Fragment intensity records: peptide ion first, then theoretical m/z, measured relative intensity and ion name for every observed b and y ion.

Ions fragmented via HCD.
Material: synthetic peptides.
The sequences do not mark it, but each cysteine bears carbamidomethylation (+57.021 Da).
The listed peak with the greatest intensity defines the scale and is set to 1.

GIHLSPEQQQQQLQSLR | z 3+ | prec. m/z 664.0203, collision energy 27
171.113/0.36 [b2+]
175.119/0.47 [y1+]
288.203/0.15 [y2+]
303.174/0.21 [b6++]
308.172/0.27 [b3+]
367.695/0.18 [b7++]
372.722/0.10 [y6++]
375.235/0.69 [y3+]
421.256/0.33 [b4+]
431.725/0.42 [b8++]
495.754/0.53 [b9++]
503.294/0.89 [y4+]
508.288/0.71 [b5+]
559.783/0.29 [b10++]
616.378/0.78 [y5+]
623.812/0.23 [b11++]
687.842/0.23 [b12++]
734.383/0.72 [b7+]
741.887/0.23 [y12++]
744.436/0.99 [y6+]
808.413/0.17 [b14++]
862.442/0.62 [b8+]
872.495/1.00 [y7+]
910.474/0.26 [y15++]
990.500/0.41 [b9+]
1000.553/0.49 [y8+]
1128.612/0.15 [y9+]

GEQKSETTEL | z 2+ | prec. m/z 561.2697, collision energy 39
132.102/1.00 [y1+]
187.071/0.61 [b2+]
261.145/0.08 [y2+]
315.130/0.27 [b3+]
443.225/0.08 [b4+]
530.257/0.16 [b5+]
659.299/0.17 [b6+]
760.347/0.12 [b7+]
861.395/0.11 [b8+]

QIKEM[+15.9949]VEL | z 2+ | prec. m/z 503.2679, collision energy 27
132.102/1.00 [y1+]
242.150/0.17 [b2+]
261.145/0.28 [y2+]
323.665/0.16 [b5++]
360.213/0.06 [y3+]
373.199/0.25 [b6++]
437.721/0.38 [b7++]
499.287/0.07 [b4+]
507.248/0.02 [y4+]
646.323/0.39 [b5+]
745.391/0.60 [b6+]
764.386/0.57 [y6+]
874.434/0.37 [b7+]
877.470/0.09 [y7+]

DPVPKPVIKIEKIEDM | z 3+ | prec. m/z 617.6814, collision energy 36
150.058/0.55 [y1+]
213.087/1.00 [b2+]
265.085/0.22 [y2+]
312.155/0.40 [b3+]
317.682/0.01 [b6++]
367.216/0.01 [b7++]
394.128/0.06 [y3+]
409.208/0.02 [b4+]
439.220/0.02 [y7++]
503.268/0.12 [y8++]
507.212/0.03 [y4+]
559.810/0.05 [y9++]
609.344/0.04 [y10++]
635.307/0.13 [y5+]
657.870/0.94 [y11++]
672.916/0.02 [b12++]
721.918/0.15 [y12++]
733.424/0.08 [b7+]
764.349/0.19 [y6+]
770.444/0.70 [y13++]
793.979/0.02 [b14++]
819.979/0.07 [y14++]
846.508/0.05 [b8+]
877.434/0.19 [y7+]
1005.529/0.15 [y8+]
1118.613/0.07 [y9+]
1217.681/0.03 [y10+]
1314.734/0.15 [y11+]

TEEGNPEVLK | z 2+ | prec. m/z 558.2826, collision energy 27
147.113/0.06 [y1+]
231.098/0.68 [b2+]
260.197/0.08 [y2+]
293.184/0.01 [y5++]
350.205/0.01 [y6++]
359.265/0.05 [y3+]
360.140/0.09 [b3+]
378.716/0.01 [y7++]
417.162/0.01 [b4+]
443.237/0.01 [y8++]
488.308/0.01 [y4+]
507.759/0.01 [y9++]
531.205/0.03 [b5+]
585.361/0.34 [y5+]
699.404/0.06 [y6+]
756.425/0.38 [y7+]
757.300/0.01 [b7+]
856.368/0.01 [b8+]
885.468/1.00 [y8+]
969.452/0.01 [b9+]
1014.510/0.05 [y9+]

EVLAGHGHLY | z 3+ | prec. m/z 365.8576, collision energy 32
182.081/1.00 [y1+]
229.118/0.06 [b2+]
295.165/0.42 [y2+]
313.656/0.60 [y5++]
342.167/0.65 [y6++]
377.685/0.76 [y7++]
434.227/0.22 [y8++]
489.246/0.43 [y4+]
626.305/0.17 [y5+]
683.326/0.42 [y6+]
754.363/0.40 [y7+]

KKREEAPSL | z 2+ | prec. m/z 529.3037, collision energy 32
132.102/0.08 [y1+]
219.134/0.07 [y2+]
316.187/0.57 [y3+]
371.714/0.17 [b6++]
387.224/0.06 [y4+]
413.298/0.03 [b3+]
420.240/0.68 [b7++]
463.756/0.58 [b8++]
465.256/0.05 [y8++]
542.341/0.03 [b4+]
671.383/0.21 [b5+]
742.421/1.00 [b6+]
801.410/0.14 [y7+]
926.505/0.08 [b8+]
929.505/0.16 [y8+]

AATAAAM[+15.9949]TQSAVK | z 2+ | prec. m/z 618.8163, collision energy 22
143.081/0.11 [b2+]
147.113/0.65 [y1+]
244.129/0.38 [b3+]
246.181/0.15 [y2+]
315.166/0.28 [b4+]
317.218/0.09 [y3+]
386.203/0.40 [b5+]
404.250/0.22 [y4+]
457.241/0.26 [b6+]
461.737/0.11 [y9++]
497.255/0.19 [y10++]
547.779/1.00 [y11++]
604.276/0.24 [b7+]
633.357/0.24 [y6+]
705.324/0.17 [b8+]
780.392/0.37 [y7+]
833.382/0.19 [b9+]
851.429/0.89 [y8+]
922.466/0.55 [y9+]
993.503/0.21 [y10+]
1090.520/0.14 [b12+]

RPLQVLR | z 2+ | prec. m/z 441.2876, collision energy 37
175.119/1.00 [y1+]
248.156/0.08 [b4++]
254.161/0.06 [b2+]
288.203/0.06 [y2+]
363.237/0.13 [y6++]
367.245/0.15 [b3+]
387.271/0.10 [y3+]
495.304/0.41 [b4+]
515.330/0.26 [y4+]
594.372/0.37 [b5+]
628.414/0.30 [y5+]
707.456/0.17 [b6+]
725.467/0.98 [y6+]

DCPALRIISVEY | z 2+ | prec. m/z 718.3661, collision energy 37
182.081/1.00 [y1+]
276.065/0.62 [b2+]
311.124/0.10 [y2+]
357.174/0.04 [b6++]
444.155/0.08 [b4+]
557.239/0.04 [b5+]
713.340/0.21 [b6+]
826.424/0.16 [b7+]
879.493/0.12 [y7+]
939.508/0.23 [b8+]
992.578/0.11 [y8+]
1026.540/0.29 [b9+]
1063.615/0.08 [y9+]
1125.609/0.17 [b10+]
1160.667/0.94 [y10+]
1254.651/0.13 [b11+]

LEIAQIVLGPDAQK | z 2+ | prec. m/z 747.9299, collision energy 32
147.113/0.14 [y1+]
243.134/1.00 [b2+]
275.171/0.06 [y2+]
346.208/0.11 [y3+]
356.218/0.30 [b3+]
427.255/0.12 [b4+]
555.314/0.14 [b5+]
558.288/0.29 [y5+]
615.310/0.81 [y6+]
668.398/0.07 [b6+]
728.394/0.51 [y7+]
767.466/0.07 [b7+]
827.462/0.56 [y8+]
940.546/0.33 [y9+]
1068.605/0.11 [y10+]
1139.642/0.21 [y11+]
1252.726/0.06 [y12+]